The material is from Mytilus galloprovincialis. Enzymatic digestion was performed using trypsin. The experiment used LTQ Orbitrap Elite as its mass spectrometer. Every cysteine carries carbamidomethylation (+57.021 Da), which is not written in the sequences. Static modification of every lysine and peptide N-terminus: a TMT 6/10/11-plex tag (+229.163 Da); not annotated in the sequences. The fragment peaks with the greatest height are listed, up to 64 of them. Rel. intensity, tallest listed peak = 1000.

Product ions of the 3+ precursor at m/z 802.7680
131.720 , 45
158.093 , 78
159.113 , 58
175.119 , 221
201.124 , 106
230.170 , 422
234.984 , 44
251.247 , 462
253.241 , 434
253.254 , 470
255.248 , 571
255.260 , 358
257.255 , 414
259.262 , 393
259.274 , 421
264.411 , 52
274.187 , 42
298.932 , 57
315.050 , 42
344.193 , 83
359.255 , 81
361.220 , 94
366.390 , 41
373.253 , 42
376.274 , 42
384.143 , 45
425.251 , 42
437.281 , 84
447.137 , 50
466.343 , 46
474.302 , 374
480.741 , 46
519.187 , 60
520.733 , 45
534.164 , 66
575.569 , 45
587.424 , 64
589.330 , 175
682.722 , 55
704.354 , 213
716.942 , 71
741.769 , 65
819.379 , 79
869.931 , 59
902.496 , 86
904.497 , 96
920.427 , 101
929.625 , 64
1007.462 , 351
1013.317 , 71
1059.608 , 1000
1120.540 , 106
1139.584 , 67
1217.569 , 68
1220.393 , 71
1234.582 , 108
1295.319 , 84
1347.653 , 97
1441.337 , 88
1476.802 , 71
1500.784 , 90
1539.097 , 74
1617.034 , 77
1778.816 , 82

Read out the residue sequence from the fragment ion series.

The 3+ precursor at m/z 802.7680 corresponds to a neutral mass of 2405.282 Da.

The y-ion series, read from the C-terminus, with a start of 19.018 (water plus a proton):
y1 175.119: +156.101 = R
y2 274.187: +99.068 = V
y3 361.220: +87.033 = S
y4 474.302: +113.082 = L/I
y5 589.330: +115.028 = D
y6 704.354: +115.024 = D
y7 819.379: +115.025 = D
y8 920.427: +101.048 = T
y9 1007.462: +87.035 = S
y10 1120.540: +113.078 = L/I
y11 1234.582: +114.042 = N
y12 1347.653: +113.071 = L/I
The gap from the last y ion to the whole peptide (MH+) is 1058.64, which corresponds to residues not identified by this step

b ladder, read from the N-terminal end, beginning with a proton (1.007):
b1 587.424: +586.417 = K(+229.16) with the terminal +229.16
b ion 1059.608: +472.184 = residues not identified by this step

Result: K<472.184>LNLSTDDDLSVR, incomplete where a mass is shown. I and L are not distinguished.

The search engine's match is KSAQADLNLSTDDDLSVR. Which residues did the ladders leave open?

472.184: SAQAD, 472.192 by calculation
The whole peptide comes to 2405.280 Da, against 2405.282 measured.

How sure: 0.99
Fragment ions: [(158.09, "y1-NH3"), (175.12, "y1"), (230.17, "whole tag"), (274.19, "y2"), (344.19, "y3-NH3"), (361.22, "y3"), (373.25, "b3 2+"), (437.28, "b4 2+"), (447.14, "internal TDDD"), (474.30, "y4"), (587.42, "b1"), (589.33, "y5"), (704.35, "y6"), (819.38, "y7"), (920.43, "y8"), (1007.46, "y9"), (1059.61, "b6"), (1120.54, "y10"), (1217.57, "y11-NH3"), (1234.58, "y11"), (1347.65, "y12")]